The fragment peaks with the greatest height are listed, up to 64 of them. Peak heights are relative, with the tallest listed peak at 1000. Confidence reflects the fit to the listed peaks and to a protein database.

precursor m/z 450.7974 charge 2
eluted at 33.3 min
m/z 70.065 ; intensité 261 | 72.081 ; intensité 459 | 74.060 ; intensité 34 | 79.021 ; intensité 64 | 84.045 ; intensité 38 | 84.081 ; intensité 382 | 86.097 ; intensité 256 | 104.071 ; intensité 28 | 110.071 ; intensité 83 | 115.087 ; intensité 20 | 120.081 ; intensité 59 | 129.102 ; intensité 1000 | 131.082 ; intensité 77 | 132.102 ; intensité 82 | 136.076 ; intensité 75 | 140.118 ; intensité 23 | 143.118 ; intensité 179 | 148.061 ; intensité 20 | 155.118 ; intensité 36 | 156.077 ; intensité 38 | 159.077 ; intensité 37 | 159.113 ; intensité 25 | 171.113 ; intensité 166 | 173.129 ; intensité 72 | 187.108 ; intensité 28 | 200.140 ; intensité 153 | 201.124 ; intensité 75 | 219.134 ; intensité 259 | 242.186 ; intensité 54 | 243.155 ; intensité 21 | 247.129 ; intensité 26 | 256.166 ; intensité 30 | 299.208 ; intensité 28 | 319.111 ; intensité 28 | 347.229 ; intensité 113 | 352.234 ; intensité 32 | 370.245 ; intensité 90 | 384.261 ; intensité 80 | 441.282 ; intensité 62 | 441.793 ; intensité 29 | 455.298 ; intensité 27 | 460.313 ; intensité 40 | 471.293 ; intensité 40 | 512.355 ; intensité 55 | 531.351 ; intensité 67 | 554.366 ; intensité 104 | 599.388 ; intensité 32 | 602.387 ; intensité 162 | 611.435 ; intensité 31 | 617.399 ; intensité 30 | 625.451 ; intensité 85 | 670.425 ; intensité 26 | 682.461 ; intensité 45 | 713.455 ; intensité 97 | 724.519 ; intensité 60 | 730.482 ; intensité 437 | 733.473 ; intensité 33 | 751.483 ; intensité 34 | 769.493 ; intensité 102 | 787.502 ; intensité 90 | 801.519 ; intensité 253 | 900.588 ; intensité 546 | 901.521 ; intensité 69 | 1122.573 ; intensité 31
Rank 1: VAKAAIKSL, 99%
Calculated mass: 899.5804 Da | Error: -0.2 ppm | Share of listed intensity explained: 62% | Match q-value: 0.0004 | From protein: 26S proteasome non-ATPase regulatory subunit 5 (PSMD5, Q16401) | Residues: 141-149 | Species: Homo sapiens | Neutral mass: 899.580 Da | Order not fixed by the main ion series: none
Fragment ions: 72.081 -> imm. V, 84.081 -> imm. K-NH3, 86.097 -> imm. L/I, 132.102 -> y1, 143.118 -> a2, 171.113 -> b2, 200.140 -> int(AK), 201.124 -> y2-H2O, 219.134 -> y2, 242.186 -> int(IK), 256.166 -> int(AAI), 299.208 -> b3, 347.229 -> y3, 352.234 -> b4-H2O, 370.245 -> b4, 384.261 -> int(KAAI), 441.282 -> b5, 441.793 -> precursor-H2O^2, 460.313 -> y4, 531.351 -> y5, 554.366 -> b6, 602.387 -> y6, 682.461 -> b7, 713.455 -> y7-NH3, 730.482 -> y7, 751.483 -> b8-H2O, 769.493 -> b8, 801.519 -> y8, 900.588 -> precursor

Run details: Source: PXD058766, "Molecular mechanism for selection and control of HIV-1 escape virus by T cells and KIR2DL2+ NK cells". Species in the dataset: Homo sapiens and Human immunodeficiency virus 1. The study examines how HLA-C*12:02-restricted CD8+ T cells select an HIV-1 Pol escape mutant (PolV472A) and how KIR2DL2+ NK cells recognise cells infected with it. HLA class I immunopeptidomes were profiled from CD4.221-C*12:02 cells infected with wild-type NL4-3 or the PolV472A mutant virus, each sample split into odd and even HPLC fraction pools. The peptides under study were measured in the absence of a protease digestion step. Acquisition was done on Q Exactive HF.